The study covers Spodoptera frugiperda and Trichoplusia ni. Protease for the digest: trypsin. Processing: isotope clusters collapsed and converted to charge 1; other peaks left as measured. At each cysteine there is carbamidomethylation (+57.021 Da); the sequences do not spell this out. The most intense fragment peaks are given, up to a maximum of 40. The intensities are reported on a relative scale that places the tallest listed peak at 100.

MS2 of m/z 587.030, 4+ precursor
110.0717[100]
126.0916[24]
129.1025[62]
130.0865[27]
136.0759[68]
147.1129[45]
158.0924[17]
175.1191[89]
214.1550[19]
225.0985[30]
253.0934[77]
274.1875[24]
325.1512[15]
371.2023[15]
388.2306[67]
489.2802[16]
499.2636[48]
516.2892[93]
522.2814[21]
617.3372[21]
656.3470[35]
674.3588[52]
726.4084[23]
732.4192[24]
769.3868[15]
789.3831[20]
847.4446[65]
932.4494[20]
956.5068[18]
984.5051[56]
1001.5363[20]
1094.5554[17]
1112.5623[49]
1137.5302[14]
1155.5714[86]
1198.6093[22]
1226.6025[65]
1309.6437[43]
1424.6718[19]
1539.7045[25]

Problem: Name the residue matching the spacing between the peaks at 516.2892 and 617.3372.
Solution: The spacing comes out at 101.0480. That corresponds to threonine (T), residue mass 101.0477.

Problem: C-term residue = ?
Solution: R, arginine.

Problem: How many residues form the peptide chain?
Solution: 20 residues in total.

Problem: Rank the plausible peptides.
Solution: DHLRPLDHQNTNDDGTQNVR
ID confidence: 99%

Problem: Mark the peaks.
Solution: y1 +R at 175.1191, y2 +V at 274.1875, y3 +N at 388.2306, y4 +Q at 516.2892, y5 +T at 617.3372, y6 +G at 674.3588, y7 +D at 789.3831, b2 +DH at 253.0934, b4 +LR at 522.2814, b6 +PL at 732.4192, b7 +D at 847.4446, b8 +H at 984.5051, b9 +Q at 1112.5623, b10 +N at 1226.6025, y1-NH3 at 158.0924, y3-NH3 at 371.2023, y4-NH3 at 499.2636, y6-H2O at 656.3470, b9-H2O at 1094.5554, b11-H2O at 1309.6437, b12-NH3 at 1424.6718, b13-NH3 at 1539.7045, a2 at 225.0985, a8 at 956.5068, a10 at 1198.6093, imm. H at 110.0717

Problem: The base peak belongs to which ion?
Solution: At m/z 110.0717: imm. H, corresponding to the immonium ion of histidine.

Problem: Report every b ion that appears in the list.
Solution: b2, b4, b6, b7, b8, b9 and b10.

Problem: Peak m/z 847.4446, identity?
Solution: The peak at m/z 847.4446 is assigned to b7, which represents the first 7 residues (DHLRPLD), charge 1+.

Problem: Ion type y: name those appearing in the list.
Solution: y1, y2, y3, y4, y5, y6 and y7.